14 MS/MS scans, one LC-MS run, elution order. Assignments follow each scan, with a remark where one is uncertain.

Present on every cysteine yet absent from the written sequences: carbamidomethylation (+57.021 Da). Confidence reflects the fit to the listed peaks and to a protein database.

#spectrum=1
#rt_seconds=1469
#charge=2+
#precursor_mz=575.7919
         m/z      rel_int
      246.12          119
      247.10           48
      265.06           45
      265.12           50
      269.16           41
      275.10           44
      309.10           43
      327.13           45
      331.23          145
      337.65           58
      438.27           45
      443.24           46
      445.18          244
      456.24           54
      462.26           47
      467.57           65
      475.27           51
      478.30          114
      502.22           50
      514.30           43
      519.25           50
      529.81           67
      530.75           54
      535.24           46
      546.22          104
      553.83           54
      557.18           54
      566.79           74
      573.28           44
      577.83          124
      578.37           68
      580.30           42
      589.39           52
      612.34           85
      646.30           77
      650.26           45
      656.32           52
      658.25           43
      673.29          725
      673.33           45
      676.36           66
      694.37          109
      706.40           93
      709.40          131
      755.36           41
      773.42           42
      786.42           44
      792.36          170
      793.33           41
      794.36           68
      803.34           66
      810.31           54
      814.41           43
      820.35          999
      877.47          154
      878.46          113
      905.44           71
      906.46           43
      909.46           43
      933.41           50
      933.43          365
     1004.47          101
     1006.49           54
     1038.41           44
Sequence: none found

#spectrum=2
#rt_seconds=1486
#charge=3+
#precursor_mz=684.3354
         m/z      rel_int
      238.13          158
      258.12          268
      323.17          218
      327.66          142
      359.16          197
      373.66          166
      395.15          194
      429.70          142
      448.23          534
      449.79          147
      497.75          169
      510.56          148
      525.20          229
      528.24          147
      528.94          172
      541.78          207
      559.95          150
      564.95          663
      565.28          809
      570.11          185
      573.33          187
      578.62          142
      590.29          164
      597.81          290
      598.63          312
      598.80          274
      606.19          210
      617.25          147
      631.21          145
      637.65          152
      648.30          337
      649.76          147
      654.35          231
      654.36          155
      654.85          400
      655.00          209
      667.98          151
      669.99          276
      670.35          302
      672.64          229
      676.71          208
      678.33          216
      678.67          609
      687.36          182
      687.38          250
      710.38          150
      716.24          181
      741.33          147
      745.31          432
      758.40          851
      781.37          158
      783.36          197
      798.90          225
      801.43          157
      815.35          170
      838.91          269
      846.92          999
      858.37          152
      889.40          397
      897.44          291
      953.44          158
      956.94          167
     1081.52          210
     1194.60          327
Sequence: QFT(-h2o)PCQLLADHANSPNKK (65%); alternatively anything else (35%)
Peak identities:
mz,ion
846.92,y15^2+
758.40,y7
565.28,y15^3+ 13C
564.95,y15^3+
678.67,precursor-17^3+
448.23,y8^2+
1194.60,y11
670.35,y6-17
597.81,y11^2+
258.12,b2-18
687.38,y6
678.33,precursor-18^3+
1081.52,y10
359.16,b3
783.36,b14^2+
573.33,y5
953.44,b8-17
654.36,y12^2+

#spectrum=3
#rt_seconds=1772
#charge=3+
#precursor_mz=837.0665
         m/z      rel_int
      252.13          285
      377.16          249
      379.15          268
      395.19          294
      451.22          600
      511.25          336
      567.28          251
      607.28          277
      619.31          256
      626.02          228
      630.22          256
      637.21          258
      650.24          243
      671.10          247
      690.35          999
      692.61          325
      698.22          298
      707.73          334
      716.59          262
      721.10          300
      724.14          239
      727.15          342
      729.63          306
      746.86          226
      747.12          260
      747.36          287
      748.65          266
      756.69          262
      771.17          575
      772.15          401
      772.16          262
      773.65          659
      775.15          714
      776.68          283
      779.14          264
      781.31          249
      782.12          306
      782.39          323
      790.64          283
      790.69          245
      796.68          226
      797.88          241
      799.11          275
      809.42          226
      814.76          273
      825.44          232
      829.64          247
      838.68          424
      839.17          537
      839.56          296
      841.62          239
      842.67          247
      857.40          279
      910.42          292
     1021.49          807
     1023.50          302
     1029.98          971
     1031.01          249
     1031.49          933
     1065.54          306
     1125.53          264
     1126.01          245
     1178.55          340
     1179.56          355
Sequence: GPPAGAPAAPETPTCLPDTTPHPTR (90%)
Formula: C108H169N31O36S; Theoretical neutral mass: 2508.2067 Da; Precursor mass error: -11.6 ppm
Peak identities:
mz,ion
690.35,b9
1029.98,y19^2+
1021.49,y9
451.22,b6
511.25,y9^2+
1065.54,y20^2+
910.42,y16^2+
747.36,y13^2+ 13C
252.13,b3
619.31,b8
746.86,y13^2+
809.42,y7

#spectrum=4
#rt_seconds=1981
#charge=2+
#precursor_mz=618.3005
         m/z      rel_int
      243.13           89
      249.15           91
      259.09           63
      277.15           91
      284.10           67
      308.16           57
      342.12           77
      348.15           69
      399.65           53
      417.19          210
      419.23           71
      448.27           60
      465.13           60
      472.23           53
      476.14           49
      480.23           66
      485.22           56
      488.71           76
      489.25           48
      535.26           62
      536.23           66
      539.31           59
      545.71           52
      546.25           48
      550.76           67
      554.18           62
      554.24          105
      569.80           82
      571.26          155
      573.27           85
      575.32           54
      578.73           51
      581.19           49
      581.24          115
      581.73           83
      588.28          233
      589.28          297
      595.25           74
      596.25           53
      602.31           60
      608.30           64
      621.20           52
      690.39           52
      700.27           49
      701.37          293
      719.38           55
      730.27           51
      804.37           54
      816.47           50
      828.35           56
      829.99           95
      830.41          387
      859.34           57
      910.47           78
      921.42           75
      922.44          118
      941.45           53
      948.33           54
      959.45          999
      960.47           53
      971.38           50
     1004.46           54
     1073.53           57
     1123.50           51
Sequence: YLEEIAT(-h2o)QMR (30%); alternatively anything else (70%)
Peak identities:
mz,ion
959.45,y8
830.41,y7
701.37,y6
588.28,y5
417.19,y3-17
571.26,y5-17
249.15,a2
277.15,b2
480.23,y8^2+
941.45,y8-18

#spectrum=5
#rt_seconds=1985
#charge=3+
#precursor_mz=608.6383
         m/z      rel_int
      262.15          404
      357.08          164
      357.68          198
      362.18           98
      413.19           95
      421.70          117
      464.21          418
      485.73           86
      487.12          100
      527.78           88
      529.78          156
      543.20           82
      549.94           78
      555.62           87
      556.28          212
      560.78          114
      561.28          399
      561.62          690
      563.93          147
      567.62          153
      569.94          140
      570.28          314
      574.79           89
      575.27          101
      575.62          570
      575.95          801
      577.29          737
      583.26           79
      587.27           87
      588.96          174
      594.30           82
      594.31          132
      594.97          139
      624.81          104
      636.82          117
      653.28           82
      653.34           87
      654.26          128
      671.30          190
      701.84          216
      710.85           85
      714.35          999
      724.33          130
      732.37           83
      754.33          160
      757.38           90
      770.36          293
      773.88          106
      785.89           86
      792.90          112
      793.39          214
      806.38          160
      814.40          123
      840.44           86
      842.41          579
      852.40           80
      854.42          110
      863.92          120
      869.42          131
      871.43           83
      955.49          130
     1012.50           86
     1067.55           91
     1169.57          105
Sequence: VPGK(carb)ETDVLQHLSDSR (65%); alternatively (carb)-VPGKETDVLQHLSDSR (10%); alternatively anything else (25%)
These differ only in where the modification sits.
Peak identities for the leading candidate:
mz,ion
714.35,y6
575.95,y15^3+ 13C
577.29,y5
842.41,y7
575.62,y15^3+
464.21,y4
262.15,y2
770.36,b7
357.68,y6^2+
869.42,b8
955.49,y8
814.40,y14^2+
421.70,y7^2+
854.42,y15-17^2+
1169.57,y10
413.19,y7-17^2+
527.78,y9^2+
785.89,y13^2+
852.40,b8-17

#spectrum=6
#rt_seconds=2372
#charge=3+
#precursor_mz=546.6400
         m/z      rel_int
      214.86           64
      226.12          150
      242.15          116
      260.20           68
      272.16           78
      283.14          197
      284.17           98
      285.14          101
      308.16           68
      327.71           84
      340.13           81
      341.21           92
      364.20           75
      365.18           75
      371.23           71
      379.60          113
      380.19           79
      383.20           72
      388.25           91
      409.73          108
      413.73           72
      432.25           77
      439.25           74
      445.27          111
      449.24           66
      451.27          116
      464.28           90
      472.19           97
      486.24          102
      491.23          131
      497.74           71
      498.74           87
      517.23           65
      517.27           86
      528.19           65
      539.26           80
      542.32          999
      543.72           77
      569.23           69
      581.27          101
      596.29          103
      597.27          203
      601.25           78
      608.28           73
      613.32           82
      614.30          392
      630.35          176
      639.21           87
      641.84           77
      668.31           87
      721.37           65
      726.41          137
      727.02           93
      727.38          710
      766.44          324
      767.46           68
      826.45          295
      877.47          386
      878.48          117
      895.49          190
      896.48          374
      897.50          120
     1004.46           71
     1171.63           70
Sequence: LKPQYLEE(-h2o)LPGQLK (70%); alternatively LKPQYLE(-h2o)ELPGQLK (20%)
These differ only in where the modification sits.
Peak identities for the leading candidate:
mz,ion
542.32,y5
877.47,y8-18
766.44,y7
283.14,int. PGQ
895.49,y8
630.35,b5
726.41,b6-17
445.27,y4
388.25,y3
517.27,int. KPQY
613.32,b5-17
641.84,y11-17^2+
439.25,y8-18^2+
371.23,y3-17
1171.63,y10
260.20,y2
517.23,int. YLEE(-h2o)

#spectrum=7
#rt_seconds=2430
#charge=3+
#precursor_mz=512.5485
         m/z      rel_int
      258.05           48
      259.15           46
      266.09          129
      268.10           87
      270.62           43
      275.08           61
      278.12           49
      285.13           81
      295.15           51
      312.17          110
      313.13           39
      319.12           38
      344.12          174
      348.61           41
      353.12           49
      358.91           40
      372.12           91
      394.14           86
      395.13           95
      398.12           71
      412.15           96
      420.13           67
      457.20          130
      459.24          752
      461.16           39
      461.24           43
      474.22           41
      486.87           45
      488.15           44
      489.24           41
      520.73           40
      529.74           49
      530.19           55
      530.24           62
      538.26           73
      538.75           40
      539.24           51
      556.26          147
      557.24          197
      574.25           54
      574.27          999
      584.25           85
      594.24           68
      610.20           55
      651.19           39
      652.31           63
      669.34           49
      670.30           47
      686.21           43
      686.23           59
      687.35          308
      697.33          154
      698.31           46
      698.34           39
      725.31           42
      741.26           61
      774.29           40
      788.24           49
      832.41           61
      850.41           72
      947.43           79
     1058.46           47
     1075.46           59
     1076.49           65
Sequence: NCWQN(-nh3)YLDFHR (75%); alternatively anything else (25%)
Peak identities:
mz,ion
574.27,y4
459.24,y3
687.35,y5
557.24,y4-17
556.26,y4-18
312.17,y2
412.15,int. WQN(-nh3)
947.43,y7
850.41,y6
530.24,y8-17^2+ 13C
275.08,b2
832.41,y6-18
686.23,b5
539.24,int. YLDF
295.15,y2-17
529.74,y8-17^2+
669.34,y5-18
258.05,b2-17
1058.46,y8-17
474.22,y7^2+
461.16,b3

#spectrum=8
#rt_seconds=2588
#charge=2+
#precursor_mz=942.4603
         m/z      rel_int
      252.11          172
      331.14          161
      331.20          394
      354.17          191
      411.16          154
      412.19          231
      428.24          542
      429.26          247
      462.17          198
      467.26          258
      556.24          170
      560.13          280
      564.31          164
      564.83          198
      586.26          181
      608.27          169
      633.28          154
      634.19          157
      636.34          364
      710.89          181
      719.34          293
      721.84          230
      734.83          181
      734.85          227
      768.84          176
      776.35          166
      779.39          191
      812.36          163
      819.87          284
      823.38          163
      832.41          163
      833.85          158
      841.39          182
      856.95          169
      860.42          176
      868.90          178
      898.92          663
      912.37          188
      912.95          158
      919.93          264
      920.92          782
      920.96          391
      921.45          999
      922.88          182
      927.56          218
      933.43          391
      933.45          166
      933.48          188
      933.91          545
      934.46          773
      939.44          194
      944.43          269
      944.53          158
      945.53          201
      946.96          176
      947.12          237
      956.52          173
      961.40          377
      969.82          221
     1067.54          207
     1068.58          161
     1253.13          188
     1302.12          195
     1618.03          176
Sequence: none found

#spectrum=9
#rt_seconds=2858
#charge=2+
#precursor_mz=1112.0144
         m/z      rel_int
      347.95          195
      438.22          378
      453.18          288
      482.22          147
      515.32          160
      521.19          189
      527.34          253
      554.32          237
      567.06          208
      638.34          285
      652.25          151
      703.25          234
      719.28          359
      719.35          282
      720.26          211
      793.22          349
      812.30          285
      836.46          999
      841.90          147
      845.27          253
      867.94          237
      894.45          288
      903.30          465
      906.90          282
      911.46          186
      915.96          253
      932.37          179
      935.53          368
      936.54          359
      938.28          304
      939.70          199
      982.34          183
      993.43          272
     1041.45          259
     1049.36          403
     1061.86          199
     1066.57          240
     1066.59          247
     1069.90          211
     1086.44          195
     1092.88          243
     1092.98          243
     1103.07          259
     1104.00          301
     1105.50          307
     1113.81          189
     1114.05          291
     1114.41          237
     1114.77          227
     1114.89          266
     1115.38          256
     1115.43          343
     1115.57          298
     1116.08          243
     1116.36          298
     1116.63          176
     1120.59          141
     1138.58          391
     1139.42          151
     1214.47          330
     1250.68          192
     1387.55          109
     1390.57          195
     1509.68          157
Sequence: DNYQECYLAMVPSHAVVAR (85%); alternatively anything else (15%)
Formula: C96H147N27O30S2; Theoretical neutral mass: 2222.0249 Da; Precursor mass error: -4.8 ppm
Peak identities:
mz,ion
836.46,y8
935.53,y9
915.96,y16^2+
1066.59,y10
1086.44,b8
1250.68,y12
521.19,b4
515.32,y5
1139.42,b9-18
1120.59,y11-17
1387.55,b11

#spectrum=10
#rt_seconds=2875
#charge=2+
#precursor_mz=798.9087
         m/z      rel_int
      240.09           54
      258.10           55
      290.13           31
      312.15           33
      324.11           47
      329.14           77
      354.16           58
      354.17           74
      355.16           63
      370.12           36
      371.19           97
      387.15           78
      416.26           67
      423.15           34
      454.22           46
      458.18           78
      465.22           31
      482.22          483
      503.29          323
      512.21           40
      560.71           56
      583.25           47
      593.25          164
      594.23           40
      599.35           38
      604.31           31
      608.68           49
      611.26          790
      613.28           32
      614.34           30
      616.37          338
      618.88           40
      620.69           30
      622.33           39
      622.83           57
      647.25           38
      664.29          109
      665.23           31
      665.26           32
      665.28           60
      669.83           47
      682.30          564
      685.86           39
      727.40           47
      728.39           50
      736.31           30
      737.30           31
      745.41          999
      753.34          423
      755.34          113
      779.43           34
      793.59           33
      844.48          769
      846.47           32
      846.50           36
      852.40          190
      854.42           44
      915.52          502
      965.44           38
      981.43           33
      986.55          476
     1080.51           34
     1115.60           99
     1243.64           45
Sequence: (pyro)-EIEQEAAVELSQLR (75%); alternatively anything else (25%)
Peak identities:
mz,ion
745.41,y6
611.26,b5
844.48,y7
682.30,b6
915.52,y8
482.22,b4
986.55,y9
753.34,b7
616.37,y5
503.29,y4
852.40,b8
593.25,b5-18
664.29,b6-18
1115.60,y10
371.19,int. IEQ
458.18,int. EQEA
329.14,int. QEA
416.26,y3
665.28,b6-17
354.16,b3
728.39,y6-17
727.40,y6-18
454.22,a4
1243.64,y11
594.23,b5-17
622.33,y11^2+
599.35,y5-17
981.43,b9
736.31,b7-17

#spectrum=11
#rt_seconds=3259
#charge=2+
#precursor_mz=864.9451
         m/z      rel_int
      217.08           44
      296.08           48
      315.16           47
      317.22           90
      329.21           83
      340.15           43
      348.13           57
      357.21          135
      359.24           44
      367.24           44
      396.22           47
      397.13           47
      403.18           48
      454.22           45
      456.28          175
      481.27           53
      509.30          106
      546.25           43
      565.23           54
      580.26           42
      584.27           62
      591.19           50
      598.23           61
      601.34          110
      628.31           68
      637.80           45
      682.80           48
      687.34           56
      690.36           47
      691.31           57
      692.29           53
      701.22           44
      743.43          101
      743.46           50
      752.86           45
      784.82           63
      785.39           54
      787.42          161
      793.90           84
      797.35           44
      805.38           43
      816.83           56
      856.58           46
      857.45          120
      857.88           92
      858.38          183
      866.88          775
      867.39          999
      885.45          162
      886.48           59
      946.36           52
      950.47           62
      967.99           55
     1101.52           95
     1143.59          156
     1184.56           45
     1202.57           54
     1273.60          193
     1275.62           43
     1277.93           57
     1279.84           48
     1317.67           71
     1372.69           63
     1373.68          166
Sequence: AATIVATSEGSLWGLD(-h2o)R (30%); alternatively anything else (70%)
Peak identities:
mz,ion
1273.60,y12
456.28,b5
885.45,y8
357.21,b4
509.30,b6-18
1101.52,y10
793.90,y15^2+
628.31,y5
1372.69,y13
785.39,y15-17^2+
1202.57,y11
1184.56,y11-18

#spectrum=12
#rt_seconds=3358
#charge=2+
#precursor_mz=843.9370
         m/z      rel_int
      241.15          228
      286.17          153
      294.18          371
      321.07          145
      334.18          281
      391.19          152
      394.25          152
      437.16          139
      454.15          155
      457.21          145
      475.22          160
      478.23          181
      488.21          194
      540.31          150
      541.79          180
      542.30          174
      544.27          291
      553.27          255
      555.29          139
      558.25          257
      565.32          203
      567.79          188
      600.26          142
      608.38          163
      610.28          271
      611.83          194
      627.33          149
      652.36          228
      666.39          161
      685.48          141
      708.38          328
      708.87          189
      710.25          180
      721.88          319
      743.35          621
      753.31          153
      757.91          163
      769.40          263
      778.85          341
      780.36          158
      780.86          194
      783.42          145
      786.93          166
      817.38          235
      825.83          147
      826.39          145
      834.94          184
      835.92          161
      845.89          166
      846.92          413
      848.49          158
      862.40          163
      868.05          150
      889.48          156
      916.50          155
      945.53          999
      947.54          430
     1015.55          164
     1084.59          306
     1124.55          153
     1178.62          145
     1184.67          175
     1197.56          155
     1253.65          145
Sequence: DGVYAVHPQLDVVFK (60%); alternatively anything else (40%)
Peak identities:
mz,ion
945.53,y8
294.18,y2
708.38,y12^2+
488.21,b5-18
834.94,precursor-18^2+
757.91,y13^2+

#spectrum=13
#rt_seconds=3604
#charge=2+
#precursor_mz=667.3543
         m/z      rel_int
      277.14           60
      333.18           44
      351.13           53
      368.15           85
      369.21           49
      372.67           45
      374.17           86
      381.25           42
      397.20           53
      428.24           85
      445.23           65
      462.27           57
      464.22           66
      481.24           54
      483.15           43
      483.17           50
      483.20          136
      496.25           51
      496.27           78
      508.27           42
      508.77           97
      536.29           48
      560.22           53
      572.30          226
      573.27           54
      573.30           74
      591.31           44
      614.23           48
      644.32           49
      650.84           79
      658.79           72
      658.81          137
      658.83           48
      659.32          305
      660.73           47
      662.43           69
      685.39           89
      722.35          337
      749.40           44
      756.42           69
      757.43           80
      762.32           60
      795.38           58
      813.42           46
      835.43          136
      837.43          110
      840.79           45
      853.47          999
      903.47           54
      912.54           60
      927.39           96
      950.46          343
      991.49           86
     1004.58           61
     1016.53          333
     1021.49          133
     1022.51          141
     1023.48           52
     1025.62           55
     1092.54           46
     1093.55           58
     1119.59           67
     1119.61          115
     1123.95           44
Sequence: FGIYPALASLN(-nh3)GK (35%); alternatively anything else (65%)
Peak identities:
mz,ion
853.47,y9
1016.53,y10
572.30,y6
508.77,y10^2+
685.39,y7
756.42,y8
481.24,b4
397.20,y4-17
658.83,precursor-17^2+

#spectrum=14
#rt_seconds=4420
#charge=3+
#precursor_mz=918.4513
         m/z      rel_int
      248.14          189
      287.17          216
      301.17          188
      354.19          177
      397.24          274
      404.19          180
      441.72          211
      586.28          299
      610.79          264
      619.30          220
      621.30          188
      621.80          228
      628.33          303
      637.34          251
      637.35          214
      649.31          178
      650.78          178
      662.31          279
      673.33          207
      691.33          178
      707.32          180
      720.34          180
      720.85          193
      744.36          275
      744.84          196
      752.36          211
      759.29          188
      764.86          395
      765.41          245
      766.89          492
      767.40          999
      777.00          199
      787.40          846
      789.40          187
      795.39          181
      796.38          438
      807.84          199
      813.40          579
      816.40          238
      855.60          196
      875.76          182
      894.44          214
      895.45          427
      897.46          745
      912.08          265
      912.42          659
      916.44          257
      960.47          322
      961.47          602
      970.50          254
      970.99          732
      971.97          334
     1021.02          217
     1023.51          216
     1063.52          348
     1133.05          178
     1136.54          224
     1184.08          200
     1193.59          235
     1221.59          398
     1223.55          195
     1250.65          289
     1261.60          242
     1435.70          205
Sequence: GQLATDQVFPYPSVLNQ(deam)EQTEFLK (55%); alternatively GQLATDQVFPYPSVLNQEQ(deam)TEFLK (15%); alternatively GQLATDQVFPYPSVLN(deam)QEQTEFLK (15%); alternatively anything else (15%)
These differ only in where the modification sits.
Peak identities for the leading candidate:
mz,ion
767.40,y13^2+
897.46,y15^2+
970.99,y16^2+
813.40,b8
796.38,b8-17
960.47,b9
586.28,b6
1250.65,y10
765.41,y6
1023.51,y8
637.35,y5
894.44,y7
1184.08,y20-17^2+
795.39,b8-18
1133.05,y19-18^2+

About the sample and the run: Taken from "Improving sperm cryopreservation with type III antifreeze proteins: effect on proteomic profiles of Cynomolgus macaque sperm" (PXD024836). Recorded for this sample: organism: Macaca fascicularis; material: sperm. The peptides result from digestion with trypsin. For these measurements the instrument was timsTOF Pro.